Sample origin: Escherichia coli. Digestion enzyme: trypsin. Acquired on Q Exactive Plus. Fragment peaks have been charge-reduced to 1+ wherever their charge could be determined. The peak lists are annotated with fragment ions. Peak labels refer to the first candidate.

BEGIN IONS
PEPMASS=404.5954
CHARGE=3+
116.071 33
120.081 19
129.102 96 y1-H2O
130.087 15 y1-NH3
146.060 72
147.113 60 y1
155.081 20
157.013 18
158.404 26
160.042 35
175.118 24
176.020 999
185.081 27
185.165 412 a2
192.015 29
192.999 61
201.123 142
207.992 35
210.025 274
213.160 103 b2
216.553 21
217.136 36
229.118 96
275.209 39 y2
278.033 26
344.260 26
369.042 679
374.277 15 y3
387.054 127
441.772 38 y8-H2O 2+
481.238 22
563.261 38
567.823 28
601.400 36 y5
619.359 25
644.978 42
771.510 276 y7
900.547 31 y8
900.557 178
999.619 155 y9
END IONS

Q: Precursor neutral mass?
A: First m/z − 1.00728, then × 3: 1210.764 Da.

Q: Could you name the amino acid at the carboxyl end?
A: The residue is lysine (K).

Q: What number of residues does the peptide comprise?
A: It contains 11 residues.

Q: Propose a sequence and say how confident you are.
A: VIVEGINLVKK
Confidence in the match: secure, 99%

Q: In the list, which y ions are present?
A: y1, y2, y3, y5, y7, y8 and y9.